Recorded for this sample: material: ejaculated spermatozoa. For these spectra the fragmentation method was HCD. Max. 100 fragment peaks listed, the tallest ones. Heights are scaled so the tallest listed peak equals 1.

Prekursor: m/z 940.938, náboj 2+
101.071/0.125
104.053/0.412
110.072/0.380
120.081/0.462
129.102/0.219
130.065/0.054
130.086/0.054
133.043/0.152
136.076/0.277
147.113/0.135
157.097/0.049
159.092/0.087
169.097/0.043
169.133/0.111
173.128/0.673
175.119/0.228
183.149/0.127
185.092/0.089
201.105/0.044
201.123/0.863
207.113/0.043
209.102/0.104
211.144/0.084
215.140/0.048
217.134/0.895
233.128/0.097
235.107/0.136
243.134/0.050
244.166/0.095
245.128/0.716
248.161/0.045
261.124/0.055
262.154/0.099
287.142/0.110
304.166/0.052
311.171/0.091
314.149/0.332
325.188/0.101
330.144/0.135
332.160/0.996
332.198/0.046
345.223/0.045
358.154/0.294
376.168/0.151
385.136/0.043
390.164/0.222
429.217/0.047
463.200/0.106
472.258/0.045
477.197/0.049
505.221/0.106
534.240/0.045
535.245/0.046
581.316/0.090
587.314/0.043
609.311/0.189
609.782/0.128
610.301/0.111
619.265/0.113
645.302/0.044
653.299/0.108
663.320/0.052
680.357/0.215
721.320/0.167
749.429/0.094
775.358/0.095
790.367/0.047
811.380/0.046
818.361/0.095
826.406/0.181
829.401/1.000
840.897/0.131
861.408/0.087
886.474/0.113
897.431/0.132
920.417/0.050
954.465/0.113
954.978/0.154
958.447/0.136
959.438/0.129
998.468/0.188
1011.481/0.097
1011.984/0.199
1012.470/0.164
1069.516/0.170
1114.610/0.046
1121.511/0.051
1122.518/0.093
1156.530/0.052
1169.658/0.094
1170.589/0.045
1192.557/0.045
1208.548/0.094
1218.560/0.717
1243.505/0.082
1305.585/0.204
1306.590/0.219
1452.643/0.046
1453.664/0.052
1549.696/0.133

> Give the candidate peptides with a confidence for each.
1. SLMPFSPYEPLNFHAM, secure, 99%

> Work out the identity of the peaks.
358.154	y3
505.221	y4
619.265	y5
829.401	y7
958.447	y8
1121.511	y9
1218.560	y10
609.782	y10++
1305.585	y11
653.299	y11++
1452.643	y12
1549.696	y13
775.358	y13++
897.431	y15++
201.123	b2
332.160	b3
429.217	b4
663.320	b6
314.149	b3-H2O
645.302	b6-H2O
173.128	a2
304.166	a3
157.097	int(SP-CO)
183.149	int(PL-CO)
185.092	int(SP)
207.113	int(FS-CO)
209.102	int(HA)
211.144	int(PL)
217.134	int(PF-CO)
233.128	int(PY-CO)
235.107	int(FS)
245.128	int(PF)
261.124	int(PY)
325.188	int(PLN)
376.168	int(MPF)
390.164	int(PYE)
463.200	int(MPFS)
472.258	int(PLNF)
477.197	int(SPYE)
609.311	int(PLNFH)
721.320	int(PFSPYE)
104.053	immonium M
110.072	immonium H
120.081	immonium F
136.076	immonium Y
1306.590	y11 iso1

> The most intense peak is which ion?
m/z 829.401 corresponds to y7, i.e. the last 7 residues (PLNFHAM), charge 1+.